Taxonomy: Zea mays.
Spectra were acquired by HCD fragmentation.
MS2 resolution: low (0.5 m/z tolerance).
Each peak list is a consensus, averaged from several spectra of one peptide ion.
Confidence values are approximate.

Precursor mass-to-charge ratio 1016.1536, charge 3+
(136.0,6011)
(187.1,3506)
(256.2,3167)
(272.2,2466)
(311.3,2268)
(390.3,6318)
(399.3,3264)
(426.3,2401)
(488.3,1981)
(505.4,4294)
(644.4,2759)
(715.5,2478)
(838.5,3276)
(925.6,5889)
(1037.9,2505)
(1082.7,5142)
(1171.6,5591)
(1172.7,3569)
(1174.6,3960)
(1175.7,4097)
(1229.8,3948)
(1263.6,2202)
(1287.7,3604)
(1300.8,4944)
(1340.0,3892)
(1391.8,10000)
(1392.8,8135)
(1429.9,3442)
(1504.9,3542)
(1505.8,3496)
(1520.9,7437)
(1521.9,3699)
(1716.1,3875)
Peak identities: y3 (390.3), y4 (505.4), y7 (838.5), y8 (925.6), y10 (1171.6), y12 (1391.8), y13 (1504.9), y17+++ (644.4), y19++ (1037.9), y25++ (1340.0), b3 (256.2), b5 (426.3), y4-NH3 (488.3), b7 or b15++ (715.5), imm Y (136.0), y10 M+1 (1172.7), y12 M+1 (1392.8), y13 M+1 (1505.8)
Peptide call: ASPIGC[Carbamidomethyl]ESVAGSTDPLLGYVFSFGEDSRK - 90%
Elemental formula: C133H204N34O46S | Calculated mass: 3045.4390 Da | Matched intensity: 58% | Cleavages seen: 12 of 28